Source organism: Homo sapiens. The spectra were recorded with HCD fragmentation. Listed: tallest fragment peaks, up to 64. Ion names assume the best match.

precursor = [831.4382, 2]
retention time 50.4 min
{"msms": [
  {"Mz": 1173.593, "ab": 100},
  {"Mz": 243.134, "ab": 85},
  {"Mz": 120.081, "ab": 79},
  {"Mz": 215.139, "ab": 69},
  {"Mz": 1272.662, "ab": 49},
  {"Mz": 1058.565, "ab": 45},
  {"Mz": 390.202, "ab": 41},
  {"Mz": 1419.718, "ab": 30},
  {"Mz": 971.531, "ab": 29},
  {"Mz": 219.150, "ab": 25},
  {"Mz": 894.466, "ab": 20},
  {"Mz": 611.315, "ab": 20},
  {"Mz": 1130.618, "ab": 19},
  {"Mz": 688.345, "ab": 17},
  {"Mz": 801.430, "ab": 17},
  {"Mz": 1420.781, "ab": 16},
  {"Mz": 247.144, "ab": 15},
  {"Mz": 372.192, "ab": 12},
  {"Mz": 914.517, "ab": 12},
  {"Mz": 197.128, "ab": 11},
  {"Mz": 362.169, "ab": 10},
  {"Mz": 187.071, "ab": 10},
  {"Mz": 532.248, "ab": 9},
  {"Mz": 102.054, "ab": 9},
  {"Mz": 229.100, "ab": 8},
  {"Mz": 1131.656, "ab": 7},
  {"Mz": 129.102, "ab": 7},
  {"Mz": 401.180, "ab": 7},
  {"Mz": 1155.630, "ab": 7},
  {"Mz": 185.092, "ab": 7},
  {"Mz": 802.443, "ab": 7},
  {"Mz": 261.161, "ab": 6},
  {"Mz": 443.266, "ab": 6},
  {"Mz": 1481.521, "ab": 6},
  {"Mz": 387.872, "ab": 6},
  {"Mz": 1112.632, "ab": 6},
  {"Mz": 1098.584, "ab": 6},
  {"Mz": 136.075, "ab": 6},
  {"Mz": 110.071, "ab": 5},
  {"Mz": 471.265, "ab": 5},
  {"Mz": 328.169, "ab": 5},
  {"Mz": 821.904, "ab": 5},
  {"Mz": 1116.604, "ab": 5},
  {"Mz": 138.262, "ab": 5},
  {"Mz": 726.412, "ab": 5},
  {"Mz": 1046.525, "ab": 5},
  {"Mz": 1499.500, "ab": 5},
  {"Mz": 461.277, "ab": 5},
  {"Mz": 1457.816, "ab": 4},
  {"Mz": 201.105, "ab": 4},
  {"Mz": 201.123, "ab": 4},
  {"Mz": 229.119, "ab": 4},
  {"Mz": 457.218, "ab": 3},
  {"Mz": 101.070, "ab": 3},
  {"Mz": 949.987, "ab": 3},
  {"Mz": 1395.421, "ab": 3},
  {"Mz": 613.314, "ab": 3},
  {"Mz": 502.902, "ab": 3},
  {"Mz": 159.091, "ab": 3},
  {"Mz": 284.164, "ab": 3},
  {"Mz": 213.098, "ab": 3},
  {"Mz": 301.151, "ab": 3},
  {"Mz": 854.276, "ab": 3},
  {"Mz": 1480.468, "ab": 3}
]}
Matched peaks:
| m/z | ion |
|---|---|
| 532.248 | y5 |
| 688.345 | y6 +R |
| 801.430 | y7 +L |
| 914.517 | y8 +L |
| 971.531 | y9 +G |
| 1058.565 | y10 +S |
| 1173.593 | y11 +D |
| 1272.662 | y12 +V |
| 1419.718 | y13 +F |
| 243.134 | b2 +EL |
| 390.202 | b3 +F |
| 1130.618 | b10 |
| 187.071 | y2-H2O |
| 372.192 | b3-H2O |
| 471.265 | b4-H2O |
| 102.054 | a1 |
| 215.139 | a2 |
| 201.105 | internal PM-CO |
| 201.123 | internal VE-CO |
| 219.150 | internal FV-CO |
| 229.100 | internal PM |
| 229.119 | internal VE |
| 247.144 | internal FV |
| 261.161 | internal LF |
| 328.169 | internal PMV |
| 362.169 | internal FVD |
| 120.081 | Imm-F |
Rank 1: ELFVDSGLLRPMVEG (prob. 90%)
Modifications: none
Precursor mass error: +7.5 ppm
Intensity explained: 76%
Backbone bonds with an ion: 9 of 14
Protein: Thyroglobulin (TG, P01266)
Taxon: Homo sapiens
Order taken from the database: E1-L2, P11-G15